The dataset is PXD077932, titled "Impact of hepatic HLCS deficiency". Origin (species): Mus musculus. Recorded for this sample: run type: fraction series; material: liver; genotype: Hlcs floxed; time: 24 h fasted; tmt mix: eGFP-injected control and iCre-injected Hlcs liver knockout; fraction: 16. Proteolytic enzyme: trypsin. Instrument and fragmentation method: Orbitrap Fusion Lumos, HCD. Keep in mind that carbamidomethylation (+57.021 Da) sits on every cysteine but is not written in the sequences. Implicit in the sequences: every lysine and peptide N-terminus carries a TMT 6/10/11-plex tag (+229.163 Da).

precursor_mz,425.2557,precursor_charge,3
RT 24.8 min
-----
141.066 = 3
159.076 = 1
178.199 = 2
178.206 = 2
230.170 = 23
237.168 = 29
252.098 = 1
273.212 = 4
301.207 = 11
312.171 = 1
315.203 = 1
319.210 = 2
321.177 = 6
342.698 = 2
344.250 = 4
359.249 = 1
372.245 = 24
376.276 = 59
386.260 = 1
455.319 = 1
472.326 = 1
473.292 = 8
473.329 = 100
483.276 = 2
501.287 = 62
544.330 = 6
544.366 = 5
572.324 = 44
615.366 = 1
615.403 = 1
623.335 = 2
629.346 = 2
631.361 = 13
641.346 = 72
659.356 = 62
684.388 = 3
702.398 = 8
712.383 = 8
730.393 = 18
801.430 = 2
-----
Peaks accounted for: [(230.170, "tag ion"), (237.168, "y2++"), (273.212, "a1"), (301.207, "b1"), (359.249, "y1-NH3"), (376.276, "y1"), (455.319, "y2-H2O"), (473.329, "y2"), (801.430, "b6")]
Proposed peptides: {"AQPSTSPK": "55%"}